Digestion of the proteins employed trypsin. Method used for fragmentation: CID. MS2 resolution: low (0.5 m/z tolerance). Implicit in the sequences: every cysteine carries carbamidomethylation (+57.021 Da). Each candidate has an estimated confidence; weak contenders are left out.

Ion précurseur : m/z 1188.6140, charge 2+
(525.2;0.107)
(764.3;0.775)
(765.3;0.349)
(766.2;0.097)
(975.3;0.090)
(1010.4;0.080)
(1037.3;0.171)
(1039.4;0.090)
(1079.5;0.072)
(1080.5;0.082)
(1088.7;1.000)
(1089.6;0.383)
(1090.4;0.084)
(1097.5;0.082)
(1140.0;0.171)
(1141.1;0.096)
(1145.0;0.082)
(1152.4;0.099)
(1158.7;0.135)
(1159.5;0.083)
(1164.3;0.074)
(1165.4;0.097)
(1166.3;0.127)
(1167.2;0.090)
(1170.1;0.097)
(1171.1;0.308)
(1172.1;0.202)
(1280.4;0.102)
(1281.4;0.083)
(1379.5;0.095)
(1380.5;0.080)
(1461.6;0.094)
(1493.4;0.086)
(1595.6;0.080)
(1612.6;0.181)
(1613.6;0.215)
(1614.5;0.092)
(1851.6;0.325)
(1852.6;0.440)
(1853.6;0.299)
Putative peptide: LSPQVPVYIVNEGSEPPFFTR
Confidence: strong
Also possible: none in contention
Monoisotopic mass: 2375.2161 Da
Error: -1.1 ppm
Cleavages seen: 7 of 20
Precursor neutral mass: 2375.213 Da
Annotation: 525.2 -> b5, 764.3 -> y6, 765.3 -> y6 isotope, 1037.3 -> y9, 1088.7 -> y19 2+, 1166.3 -> y10, 1167.2 -> y10 isotope, 1280.4 -> y11, 1281.4 -> y11 isotope, 1379.5 -> y12, 1380.5 -> y12 isotope, 1595.6 -> b15-NH3, 1612.6 -> b15, 1613.6 -> b15 isotope, 1851.6 -> y16, 1852.6 -> y16 isotope